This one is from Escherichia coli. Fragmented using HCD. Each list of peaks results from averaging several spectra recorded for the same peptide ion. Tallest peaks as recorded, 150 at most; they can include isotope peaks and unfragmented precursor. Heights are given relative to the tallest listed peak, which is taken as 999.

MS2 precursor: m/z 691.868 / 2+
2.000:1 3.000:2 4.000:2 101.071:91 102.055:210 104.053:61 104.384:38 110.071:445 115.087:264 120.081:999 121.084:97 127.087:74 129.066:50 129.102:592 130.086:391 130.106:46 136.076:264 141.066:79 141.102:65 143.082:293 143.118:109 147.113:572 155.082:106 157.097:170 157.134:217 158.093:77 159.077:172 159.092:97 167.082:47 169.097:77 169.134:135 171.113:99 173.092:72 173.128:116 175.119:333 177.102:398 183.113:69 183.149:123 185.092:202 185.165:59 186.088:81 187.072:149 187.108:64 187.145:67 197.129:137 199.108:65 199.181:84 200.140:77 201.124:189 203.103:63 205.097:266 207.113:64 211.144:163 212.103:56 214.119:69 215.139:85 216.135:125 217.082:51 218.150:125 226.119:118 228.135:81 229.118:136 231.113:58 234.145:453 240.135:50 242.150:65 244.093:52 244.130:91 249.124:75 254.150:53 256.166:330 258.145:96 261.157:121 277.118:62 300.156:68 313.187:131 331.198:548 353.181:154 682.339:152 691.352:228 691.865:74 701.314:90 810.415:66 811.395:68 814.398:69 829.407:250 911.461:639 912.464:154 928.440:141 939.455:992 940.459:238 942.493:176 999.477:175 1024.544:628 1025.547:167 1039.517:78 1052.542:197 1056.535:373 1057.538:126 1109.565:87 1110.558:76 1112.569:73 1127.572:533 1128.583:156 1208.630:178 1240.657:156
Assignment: AALANLFSELPSK plus a sodium ion in place of a proton (+21.982 Da), site not determined
Certainty: confident, 99%
Annotated peaks: 120.081 -> imm. F; 939.455 -> b9; 911.461 -> a9; 1024.544 -> a10; 129.102 -> y1-H2O; 147.113 -> y1; 331.198 -> y3; 1127.572 -> y10; 234.145 -> y2; 130.086 -> y1-NH3; 1056.535 -> y9; 256.166 -> b3; 143.082 -> b2; 115.087 -> a2; 829.407 -> y7; 940.459 -> b9 M+1; 185.092 -> PS internal; 1052.542 -> b10; 942.493 -> y8; 157.097 -> PS-CO internal; 1025.547 -> a10 M+1; 211.144 -> LP internal; 1240.657 -> y11; 1128.583 -> y10 M+1; 912.464 -> a9 M+1; 682.339 -> y6; 313.187 -> y3-H2O; 1057.538 -> y9 M+1; 216.135 -> y2-H2O; 183.149 -> LP-CO internal; 261.157 -> LF internal; 121.084 -> imm. F M+1; 1109.565 -> y10-H2O; 228.135 -> NL internal; 186.088 -> AN internal; 1039.517 -> y9-NH3; 200.140 -> NL-CO internal; 158.093 -> AN-CO internal; 1110.558 -> y10-H2O M+1; 691.865 -> precursor++; 811.395 -> y7-H2O; 167.082 -> PS-H2O internal; 130.106 -> y1-H2O M+1